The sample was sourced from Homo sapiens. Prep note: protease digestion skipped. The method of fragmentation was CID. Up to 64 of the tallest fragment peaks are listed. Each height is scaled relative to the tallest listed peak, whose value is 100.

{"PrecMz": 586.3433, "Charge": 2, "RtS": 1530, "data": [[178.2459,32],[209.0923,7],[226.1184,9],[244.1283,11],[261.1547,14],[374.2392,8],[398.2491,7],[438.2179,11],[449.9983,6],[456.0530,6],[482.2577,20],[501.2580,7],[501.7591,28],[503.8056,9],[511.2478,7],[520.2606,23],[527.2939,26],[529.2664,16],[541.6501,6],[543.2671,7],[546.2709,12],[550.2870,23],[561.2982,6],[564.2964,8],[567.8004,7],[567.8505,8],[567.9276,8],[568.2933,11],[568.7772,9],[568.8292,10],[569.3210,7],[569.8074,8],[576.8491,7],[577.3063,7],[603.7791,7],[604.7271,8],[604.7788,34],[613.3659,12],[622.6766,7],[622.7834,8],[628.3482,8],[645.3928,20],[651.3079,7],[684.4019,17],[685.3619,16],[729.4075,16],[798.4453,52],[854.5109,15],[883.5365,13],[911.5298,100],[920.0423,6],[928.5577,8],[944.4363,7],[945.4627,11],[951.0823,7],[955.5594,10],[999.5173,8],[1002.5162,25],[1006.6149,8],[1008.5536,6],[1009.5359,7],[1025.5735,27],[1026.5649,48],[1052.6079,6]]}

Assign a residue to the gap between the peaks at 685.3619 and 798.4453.
The spacing of 113.0834 matches leucine or isoleucine (L/I), whose residue mass is 113.0841.

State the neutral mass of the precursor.
1170.672 Da, the result of (m/z minus 1.00728) times 2.

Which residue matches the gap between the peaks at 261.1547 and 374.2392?
The interval measures 113.0845 and matches leucine or isoleucine (L/I), residue mass 113.0841.

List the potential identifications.
#1 RLQETGLLNK, probability 99%

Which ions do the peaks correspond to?
261.15 y2, 374.24 y3, 645.39 y6, 398.25 b3, 527.29 b4, 685.36 b6, 798.45 b7, 911.53 b8, 1025.57 b9, 244.13 y2-NH3, 1008.55 b9-NH3, 883.54 a8

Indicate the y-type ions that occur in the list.
y2, y3 and y6.